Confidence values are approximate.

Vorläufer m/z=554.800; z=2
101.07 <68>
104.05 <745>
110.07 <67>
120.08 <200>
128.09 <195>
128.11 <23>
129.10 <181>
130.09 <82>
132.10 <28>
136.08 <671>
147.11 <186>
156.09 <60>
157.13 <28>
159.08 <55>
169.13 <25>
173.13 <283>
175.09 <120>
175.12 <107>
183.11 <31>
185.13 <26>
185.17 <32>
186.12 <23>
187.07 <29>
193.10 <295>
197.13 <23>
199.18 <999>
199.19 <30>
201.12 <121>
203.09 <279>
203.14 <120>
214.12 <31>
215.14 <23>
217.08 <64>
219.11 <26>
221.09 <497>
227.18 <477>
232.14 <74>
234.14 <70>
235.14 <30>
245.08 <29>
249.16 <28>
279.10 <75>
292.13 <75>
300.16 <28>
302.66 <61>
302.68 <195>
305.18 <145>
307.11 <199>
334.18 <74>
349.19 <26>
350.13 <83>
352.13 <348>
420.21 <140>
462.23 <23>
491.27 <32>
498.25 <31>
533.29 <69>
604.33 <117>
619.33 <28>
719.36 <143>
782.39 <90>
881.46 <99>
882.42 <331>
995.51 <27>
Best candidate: LLYDAIDASK
Confidence in the match: confident
Runners-up: n/a
Mods: none
Elemental formula: C50H81N11O17
Calculated mass: 1107.5812 Da
Explained intensity: 42%
Bond coverage: 9 of 9
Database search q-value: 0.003
Order not shown by the fragments: none
Fragment matches: 129.10 y(1)-18, 130.09 y(1)-17, 136.08 immonium Y, 147.11 y(1), 199.18 a(2), 227.18 b(2), 234.14 y(2), 300.16 internal DAI, 305.18 y(3), 350.13 internal YDA, 420.21 y(4), 498.25 y(9)(2+), 533.29 y(5), 604.33 y(6), 719.36 y(7), 882.42 y(8), 995.51 y(9)

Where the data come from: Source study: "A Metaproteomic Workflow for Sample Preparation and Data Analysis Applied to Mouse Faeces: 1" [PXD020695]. Methodological study of metaproteomics on mouse faeces, assessing sample preparation (with or without low speed centrifugation to remove debris) and data analysis strategies such as metagenome-derived versus single-organism databases and one- versus two-step searches. Metaproteome results are compared with metagenome taxonomy and function. The sample: organism: mouse gut metagenome; material: faeces. Proteolysis: trypsin. Acquisition details: instrument Q Exactive HF, fragmentation HCD.